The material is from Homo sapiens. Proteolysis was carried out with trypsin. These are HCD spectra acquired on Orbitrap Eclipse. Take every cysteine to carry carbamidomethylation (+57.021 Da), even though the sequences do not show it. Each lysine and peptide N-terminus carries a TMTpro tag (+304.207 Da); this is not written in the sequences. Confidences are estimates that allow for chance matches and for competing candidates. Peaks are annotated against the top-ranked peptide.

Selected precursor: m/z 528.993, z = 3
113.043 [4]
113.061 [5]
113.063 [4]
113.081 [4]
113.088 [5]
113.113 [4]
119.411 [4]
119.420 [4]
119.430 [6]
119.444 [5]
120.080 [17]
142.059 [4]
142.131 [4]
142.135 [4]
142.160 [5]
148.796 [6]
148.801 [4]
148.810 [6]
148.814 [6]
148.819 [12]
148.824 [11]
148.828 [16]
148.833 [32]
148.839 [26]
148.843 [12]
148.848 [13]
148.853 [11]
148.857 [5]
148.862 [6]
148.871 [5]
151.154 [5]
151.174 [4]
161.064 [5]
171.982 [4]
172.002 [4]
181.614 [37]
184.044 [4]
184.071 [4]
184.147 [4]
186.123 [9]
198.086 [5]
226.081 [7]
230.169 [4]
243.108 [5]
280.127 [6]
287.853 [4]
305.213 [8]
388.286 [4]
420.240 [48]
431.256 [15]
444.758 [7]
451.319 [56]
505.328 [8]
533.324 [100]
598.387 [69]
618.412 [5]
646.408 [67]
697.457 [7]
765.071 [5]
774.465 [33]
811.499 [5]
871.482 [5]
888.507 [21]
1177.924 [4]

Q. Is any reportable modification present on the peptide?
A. Negative.

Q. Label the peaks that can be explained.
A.
- 451.319: y1
- 598.387: y2
- 697.457: y3
- 811.499: y4
- 420.240: b1
- 533.324: b2
- 646.408: b3
- 774.465: b4
- 888.507: b5
- 871.482: b5-17
- 505.328: a2
- 618.412: a3
- 243.108: int(QN)
- 120.080: F immonium
- 305.213: tag ion

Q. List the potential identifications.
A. DILQNVFK
Confidence: firm

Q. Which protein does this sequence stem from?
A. ATP-dependent DNA helicase Q1 (RECQL, P46063), residues 81 to 88.

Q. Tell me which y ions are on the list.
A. y1, y2, y3 and y4.

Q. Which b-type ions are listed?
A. b1, b2, b3, b4 and b5.